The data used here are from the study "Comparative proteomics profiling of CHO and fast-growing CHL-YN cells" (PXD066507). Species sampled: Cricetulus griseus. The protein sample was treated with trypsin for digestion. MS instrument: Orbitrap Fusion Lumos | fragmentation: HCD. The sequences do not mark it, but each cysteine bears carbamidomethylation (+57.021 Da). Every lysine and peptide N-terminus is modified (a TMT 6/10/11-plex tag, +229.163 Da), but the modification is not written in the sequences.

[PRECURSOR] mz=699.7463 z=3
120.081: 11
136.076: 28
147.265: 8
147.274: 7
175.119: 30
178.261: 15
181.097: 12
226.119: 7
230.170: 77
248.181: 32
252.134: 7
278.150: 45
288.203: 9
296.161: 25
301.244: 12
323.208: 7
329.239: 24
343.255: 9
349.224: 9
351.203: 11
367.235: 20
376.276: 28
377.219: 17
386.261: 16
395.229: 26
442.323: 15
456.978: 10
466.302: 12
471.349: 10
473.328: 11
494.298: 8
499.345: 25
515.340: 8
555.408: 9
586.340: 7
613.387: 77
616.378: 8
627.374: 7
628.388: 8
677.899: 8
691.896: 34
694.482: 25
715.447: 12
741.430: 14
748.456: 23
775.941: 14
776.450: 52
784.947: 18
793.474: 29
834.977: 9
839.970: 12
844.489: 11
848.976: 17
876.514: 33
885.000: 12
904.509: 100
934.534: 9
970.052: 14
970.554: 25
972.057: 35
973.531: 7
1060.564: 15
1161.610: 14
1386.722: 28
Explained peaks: 175.119 y1, 288.203 y2, 616.378 y5, 715.447 y6, 844.489 y7, 973.531 y8, 1060.564 y9, 1161.610 y10, 1386.722 y12, 885.000 y15^2+, 329.239 b1, 442.323 b2, 555.408 b3, 627.374 b9^2+, 691.896 b10^2+, 741.430 b11^2+, 784.947 b12^2+, 848.976 b13^2+, 349.224 y6-H2O^2+, 694.482 b4-NH3, 775.941 b12-H2O^2+, 839.970 b13-H2O^2+, 301.244 a1, 230.170 cleaved tag
Suggested sequence: VLLRPQTSEEVSQILR
Posterior probability: 99%
Modifications: only the fixed ones
Chemical formula: C89[13C]4H162N25[15N]O28
Calculated monoisotopic mass: 2096.2156 Da
Intensity explained: 34%
Backbone bonds with an ion: 14 of 15
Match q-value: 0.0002
Observed mass: 2096.217 Da